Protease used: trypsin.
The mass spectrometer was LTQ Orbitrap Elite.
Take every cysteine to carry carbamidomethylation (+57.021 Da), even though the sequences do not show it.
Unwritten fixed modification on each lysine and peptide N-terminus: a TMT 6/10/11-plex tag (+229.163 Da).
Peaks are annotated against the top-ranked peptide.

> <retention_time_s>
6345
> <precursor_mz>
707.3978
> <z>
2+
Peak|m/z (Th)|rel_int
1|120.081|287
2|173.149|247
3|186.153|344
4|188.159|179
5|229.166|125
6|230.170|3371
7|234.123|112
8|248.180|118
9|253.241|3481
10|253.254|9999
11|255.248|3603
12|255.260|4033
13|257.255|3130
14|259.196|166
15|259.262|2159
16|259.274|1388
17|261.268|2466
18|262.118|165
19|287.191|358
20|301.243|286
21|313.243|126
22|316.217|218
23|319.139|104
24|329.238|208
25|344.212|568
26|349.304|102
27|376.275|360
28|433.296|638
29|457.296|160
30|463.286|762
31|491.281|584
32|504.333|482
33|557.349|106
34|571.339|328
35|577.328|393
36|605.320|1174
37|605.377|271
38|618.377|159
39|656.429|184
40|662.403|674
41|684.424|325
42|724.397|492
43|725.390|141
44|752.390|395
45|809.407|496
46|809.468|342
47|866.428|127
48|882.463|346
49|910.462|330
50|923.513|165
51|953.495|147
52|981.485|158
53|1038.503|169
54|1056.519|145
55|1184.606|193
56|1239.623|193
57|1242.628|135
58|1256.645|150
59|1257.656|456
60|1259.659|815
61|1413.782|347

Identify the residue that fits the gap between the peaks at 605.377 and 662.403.
The gap amounts to 57.026; the matching residue is glycine (G) at residue mass 57.021.

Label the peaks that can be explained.
376.275 y1 +K; 433.296 y2 +G; 504.333 y3 +A; 605.377 y4 +T; 662.403 y5 +G; 809.468 y6 +F; 923.513 y7 +N; 287.191 b1 +G; 344.212 b2 +G; 491.281 b3 +F; 605.320 b4 +N; 752.390 b5 +F; 809.407 b6 +G; 910.462 b7 +T; 981.485 b8 +A; 259.196 a1; 316.217 a2; 463.286 a3; 577.328 a4; 724.397 a5; 882.463 a7; 953.495 a8; 1413.782 p; 120.081 imm(F); 230.170 whole tag

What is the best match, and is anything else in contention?
GGFNFGTAGK
Reliability: 0.99
Alternative assignments: none found